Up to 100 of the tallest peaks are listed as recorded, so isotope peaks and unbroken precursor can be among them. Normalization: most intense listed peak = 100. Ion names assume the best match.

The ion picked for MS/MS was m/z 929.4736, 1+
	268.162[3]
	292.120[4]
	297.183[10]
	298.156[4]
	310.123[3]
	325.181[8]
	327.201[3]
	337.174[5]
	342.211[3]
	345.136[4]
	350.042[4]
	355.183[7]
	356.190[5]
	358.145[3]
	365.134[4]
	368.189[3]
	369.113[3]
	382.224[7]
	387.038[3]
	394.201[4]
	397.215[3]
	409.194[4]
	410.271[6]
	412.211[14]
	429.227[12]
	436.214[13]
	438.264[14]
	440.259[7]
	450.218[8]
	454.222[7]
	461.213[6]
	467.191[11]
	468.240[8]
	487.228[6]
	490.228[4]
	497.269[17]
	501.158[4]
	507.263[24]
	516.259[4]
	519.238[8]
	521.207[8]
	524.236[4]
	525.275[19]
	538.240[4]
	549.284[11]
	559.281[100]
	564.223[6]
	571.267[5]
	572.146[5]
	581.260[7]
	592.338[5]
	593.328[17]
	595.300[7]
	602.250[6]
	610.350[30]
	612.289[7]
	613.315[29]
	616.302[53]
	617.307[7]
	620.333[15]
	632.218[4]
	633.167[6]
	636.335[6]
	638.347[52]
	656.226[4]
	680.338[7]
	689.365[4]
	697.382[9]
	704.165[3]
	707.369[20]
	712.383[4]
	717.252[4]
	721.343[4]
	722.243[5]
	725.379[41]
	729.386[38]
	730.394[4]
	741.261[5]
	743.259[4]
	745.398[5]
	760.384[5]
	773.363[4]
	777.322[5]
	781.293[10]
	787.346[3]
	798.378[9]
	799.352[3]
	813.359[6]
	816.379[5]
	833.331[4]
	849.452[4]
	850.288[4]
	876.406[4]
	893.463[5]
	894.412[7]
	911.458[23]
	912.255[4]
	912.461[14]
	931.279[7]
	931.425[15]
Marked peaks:
ion	m/z
y2 +SW	292.120
y5 +PGL	559.281
y6 +G	616.302
y7 +L	729.386
b5	468.240
b7 +GL	638.347
b8 +S	725.379
b7-H2O	620.333
b8-H2O	707.369
a7	610.350
a8	697.382
precursor-H2O	911.458
int(LGP)	268.162
int(LGPG)	325.181
y6 M+1	617.307
y7 M+1	730.394
precursor-H2O M+1	912.461
Peptide candidates:
* AELGPGLSW - 0.99
Modifications: none | Error: +1.0 ppm | Share of listed intensity explained: 43% | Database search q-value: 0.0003 | Protein's organism: Homo sapiens

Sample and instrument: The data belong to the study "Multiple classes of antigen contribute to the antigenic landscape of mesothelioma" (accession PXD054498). The sample comes from Homo sapiens. Sample details: material: pleural effusion cells; clinical group: epithelioid malignant pleural mesothelioma; extract: HLA class I peptides (W6/32 immunoprecipitation). No protease was used to prepare these peptides. Instrument = Bruker Daltonics timsTOF series.